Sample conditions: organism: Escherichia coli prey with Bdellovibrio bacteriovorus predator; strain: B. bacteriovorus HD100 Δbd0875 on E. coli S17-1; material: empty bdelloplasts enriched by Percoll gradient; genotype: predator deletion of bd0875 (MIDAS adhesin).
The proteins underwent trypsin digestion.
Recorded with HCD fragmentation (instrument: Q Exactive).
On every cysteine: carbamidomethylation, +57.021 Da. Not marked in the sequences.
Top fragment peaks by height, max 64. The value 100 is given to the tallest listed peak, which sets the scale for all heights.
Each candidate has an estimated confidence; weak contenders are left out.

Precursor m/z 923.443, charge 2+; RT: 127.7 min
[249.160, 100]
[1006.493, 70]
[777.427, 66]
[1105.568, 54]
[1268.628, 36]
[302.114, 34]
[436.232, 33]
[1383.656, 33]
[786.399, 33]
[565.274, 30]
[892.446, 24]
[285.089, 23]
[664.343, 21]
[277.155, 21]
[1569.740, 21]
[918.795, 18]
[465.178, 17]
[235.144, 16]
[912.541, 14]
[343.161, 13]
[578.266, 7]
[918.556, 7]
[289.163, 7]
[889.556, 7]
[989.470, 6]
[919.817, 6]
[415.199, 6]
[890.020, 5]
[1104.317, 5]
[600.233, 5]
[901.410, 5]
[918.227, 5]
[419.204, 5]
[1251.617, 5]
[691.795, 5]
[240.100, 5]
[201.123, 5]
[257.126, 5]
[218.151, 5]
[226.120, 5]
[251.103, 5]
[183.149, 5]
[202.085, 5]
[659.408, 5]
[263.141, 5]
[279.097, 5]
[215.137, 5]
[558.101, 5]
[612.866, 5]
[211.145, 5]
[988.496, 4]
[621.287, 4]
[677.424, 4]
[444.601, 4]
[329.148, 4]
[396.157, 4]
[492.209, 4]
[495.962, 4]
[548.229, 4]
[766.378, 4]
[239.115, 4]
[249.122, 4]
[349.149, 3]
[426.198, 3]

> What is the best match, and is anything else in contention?
  YIWDYVNDLVEFNR - 99%

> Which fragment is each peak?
[(235.144, "YV-CO internal"), (249.160, "a(2)+"), (251.103, "DY-CO internal"), (263.141, "YV internal"), (277.155, "b(2)+"), (279.097, "DY internal"), (289.163, "y(2)+"), (302.114, "WD internal"), (329.148, "VND internal"), (343.161, "NDL internal"), (415.199, "IWD internal"), (419.204, "y(3)-NH3+"), (436.232, "y(3)+"), (465.178, "WDY internal"), (492.209, "DYVN internal"), (565.274, "y(4)+"), (578.266, "b(4)+"), (664.343, "y(5)+"), (777.427, "y(6)+"), (892.446, "y(7)+"), (988.496, "y(8)-H2O+"), (989.470, "y(8)-NH3+"), (1006.493, "y(8)+"), (1105.568, "y(9)+"), (1268.628, "y(10)+"), (1383.656, "y(11)+"), (1569.740, "y(12)+")]

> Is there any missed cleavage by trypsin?
The peptide contains none.

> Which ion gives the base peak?
You are looking at a(2)+ at m/z 249.160, which corresponds to the first 2 residues (YI), charge 1+, minus CO.